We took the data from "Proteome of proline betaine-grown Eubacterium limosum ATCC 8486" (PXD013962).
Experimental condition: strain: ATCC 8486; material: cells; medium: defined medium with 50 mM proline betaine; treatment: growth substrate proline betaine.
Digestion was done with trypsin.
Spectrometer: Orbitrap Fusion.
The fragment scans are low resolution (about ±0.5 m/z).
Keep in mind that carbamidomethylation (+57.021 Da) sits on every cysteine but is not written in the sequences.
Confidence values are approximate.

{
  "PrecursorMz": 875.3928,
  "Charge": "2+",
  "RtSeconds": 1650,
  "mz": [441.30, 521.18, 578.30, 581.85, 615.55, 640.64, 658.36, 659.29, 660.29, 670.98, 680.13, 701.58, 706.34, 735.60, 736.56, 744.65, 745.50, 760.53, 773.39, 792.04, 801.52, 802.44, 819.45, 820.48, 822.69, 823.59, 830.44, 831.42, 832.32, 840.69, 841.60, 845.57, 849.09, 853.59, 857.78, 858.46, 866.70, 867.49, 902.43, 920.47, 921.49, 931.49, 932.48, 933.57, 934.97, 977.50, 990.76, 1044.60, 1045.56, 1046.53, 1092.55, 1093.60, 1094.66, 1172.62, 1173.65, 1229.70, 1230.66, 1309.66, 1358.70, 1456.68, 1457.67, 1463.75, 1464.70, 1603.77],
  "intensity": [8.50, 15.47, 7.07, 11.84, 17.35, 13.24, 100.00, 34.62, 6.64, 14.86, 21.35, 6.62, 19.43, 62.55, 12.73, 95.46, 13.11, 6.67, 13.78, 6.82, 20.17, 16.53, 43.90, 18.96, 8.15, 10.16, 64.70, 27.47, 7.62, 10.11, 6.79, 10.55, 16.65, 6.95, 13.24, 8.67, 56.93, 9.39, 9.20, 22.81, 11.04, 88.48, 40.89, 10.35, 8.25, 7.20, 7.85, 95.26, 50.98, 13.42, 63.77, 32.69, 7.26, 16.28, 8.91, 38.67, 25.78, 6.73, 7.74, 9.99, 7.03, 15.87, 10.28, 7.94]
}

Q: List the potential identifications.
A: FDEEGKLTGDGCFFK (prob. 99%)

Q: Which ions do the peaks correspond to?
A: {"441.30": "y3+", "521.18": "b4+", "578.30": "b5+", "615.55": "y11++", "658.36": "y5+", "659.29": "y5+ isotope", "670.98": "y12-H2O++", "680.13": "y12++", "706.34": "b6+", "744.65": "y13++", "773.39": "y6+", "801.52": "b7-H2O+", "819.45": "b7+", "820.48": "b7+ isotope", "830.44": "y7+", "831.42": "y7+ isotope", "866.70": "precursor-H2O++", "902.43": "b8-H2O+", "920.47": "b8+", "921.49": "b8+ isotope", "931.49": "y8+", "932.48": "y8+ isotope", "977.50": "b9+", "1044.60": "y9+", "1045.56": "y9+ isotope", "1092.55": "b10+", "1093.60": "b10+ isotope", "1172.62": "y10+", "1173.65": "y10+ isotope", "1229.70": "y11+", "1230.66": "y11+ isotope", "1309.66": "b12+", "1358.70": "y12+", "1456.68": "b13+", "1457.67": "b13+ isotope", "1603.77": "b14+"}

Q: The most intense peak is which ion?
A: m/z 658.36 is assigned as y5+, that is, the last 5 residues (GCFFK), charge 1+.

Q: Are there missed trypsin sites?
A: Missed cleavages: 1; C-terminal to K6.

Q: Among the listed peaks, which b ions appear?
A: b4, b5, b6, b7, b8, b9, b10, b12, b13 and b14.